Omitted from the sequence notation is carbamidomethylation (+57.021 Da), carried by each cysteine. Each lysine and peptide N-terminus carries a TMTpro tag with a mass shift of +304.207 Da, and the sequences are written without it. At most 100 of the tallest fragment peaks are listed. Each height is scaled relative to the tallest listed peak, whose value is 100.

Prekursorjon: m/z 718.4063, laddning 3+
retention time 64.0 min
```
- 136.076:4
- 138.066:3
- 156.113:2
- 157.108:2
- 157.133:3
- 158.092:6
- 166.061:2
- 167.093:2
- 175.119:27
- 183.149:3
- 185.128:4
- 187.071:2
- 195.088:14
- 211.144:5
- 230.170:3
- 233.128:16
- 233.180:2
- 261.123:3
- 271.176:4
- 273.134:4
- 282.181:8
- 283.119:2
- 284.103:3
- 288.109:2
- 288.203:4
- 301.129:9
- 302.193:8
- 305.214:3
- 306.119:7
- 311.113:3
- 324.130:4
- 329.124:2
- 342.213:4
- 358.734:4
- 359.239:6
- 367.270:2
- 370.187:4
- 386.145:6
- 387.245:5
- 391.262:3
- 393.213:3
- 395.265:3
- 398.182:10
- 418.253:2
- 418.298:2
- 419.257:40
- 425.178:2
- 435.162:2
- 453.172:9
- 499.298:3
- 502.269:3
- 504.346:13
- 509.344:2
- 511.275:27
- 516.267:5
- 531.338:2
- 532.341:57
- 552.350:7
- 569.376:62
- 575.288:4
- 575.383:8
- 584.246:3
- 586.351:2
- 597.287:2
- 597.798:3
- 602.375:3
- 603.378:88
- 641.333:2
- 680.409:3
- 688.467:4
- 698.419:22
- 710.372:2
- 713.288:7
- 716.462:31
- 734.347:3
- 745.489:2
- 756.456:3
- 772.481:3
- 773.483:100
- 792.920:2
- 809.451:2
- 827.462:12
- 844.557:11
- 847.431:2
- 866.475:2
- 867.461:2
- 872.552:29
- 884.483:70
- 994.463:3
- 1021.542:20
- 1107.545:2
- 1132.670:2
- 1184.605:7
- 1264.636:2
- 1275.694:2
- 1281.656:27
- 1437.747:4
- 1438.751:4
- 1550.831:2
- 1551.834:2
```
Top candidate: NLALGVPYHGEEPLALR
Match confidence: 99%
Theoretical neutral mass: 2152.1965 Da
Intensity explained: 89%
Observed mass: 2152.197 Da
Order not shown by the fragments: P13-L14
Marked peaks:
| m/z | ion |
|---|---|
| 136.076 | imm(Y) |
| 157.108 | y1-H2O |
| 157.133 | LA-CO internal |
| 158.092 | y1-NH3 |
| 167.093 | HG-CO internal |
| 175.119 | y1 |
| 183.149 | PL-CO internal |
| 185.128 | LA internal |
| 187.071 | GE internal |
| 195.088 | HG internal |
| 211.144 | PL internal |
| 233.128 | PY-CO internal |
| 261.123 | PY internal |
| 271.176 | y2-NH3 |
| 273.134 | YH-CO internal |
| 282.181 | PLA internal |
| 288.203 | y2 |
| 301.129 | YH internal |
| 305.214 | tag ion |
| 306.119 | HGE-H2O internal |
| 324.130 | HGE internal |
| 342.213 | y3-NH3 |
| 359.239 | y3 |
| 391.262 | a1 |
| 395.265 | PLAL internal |
| 398.182 | PYH internal |
| 419.257 | b1 |
| 453.172 | HGEE internal |
| 502.269 | y9-H2O++ |
| 504.346 | a2 |
| 511.275 | y9++ |
| 532.341 | b2 |
| 552.350 | y5-NH3 |
| 569.376 | y5 |
| 575.383 | a3 |
| 584.246 | PYHGE internal |
| 586.351 | b3-NH3 |
| 603.378 | b3 |
| 641.333 | y11++ |
| 680.409 | y6-H2O |
| 688.467 | a4 |
| 698.419 | y6 |
| 710.372 | y13-H2O++ |
| 713.288 | PYHGEE internal |
| 716.462 | b4 |
| 745.489 | a5 |
| 756.456 | b5-NH3 |
| 773.483 | b5 |
| 792.920 | b12++ |
| 809.451 | y7-H2O |
| 827.462 | y7 |
| 844.557 | a6 |
| 866.475 | y8-H2O |
| 867.461 | y8-NH3 |
| 872.552 | b6 |
| 884.483 | y8 |
| 1021.542 | y9 |
| 1132.670 | b8 |
| 1184.605 | y10 |
| 1264.636 | y11-NH3 |
| 1281.656 | y11 |
| 1437.747 | y13 |
| 1438.751 | b11-NH3 |
| 1550.831 | y14 |
| 1551.834 | y14 isotope |

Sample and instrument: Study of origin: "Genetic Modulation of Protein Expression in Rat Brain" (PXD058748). The analysed material came from Rattus norvegicus. Recorded for this sample: material: whole brain. Enzyme: trypsin. The peptide ions were fragmented by HCD; the mass spectrometer was Orbitrap Fusion.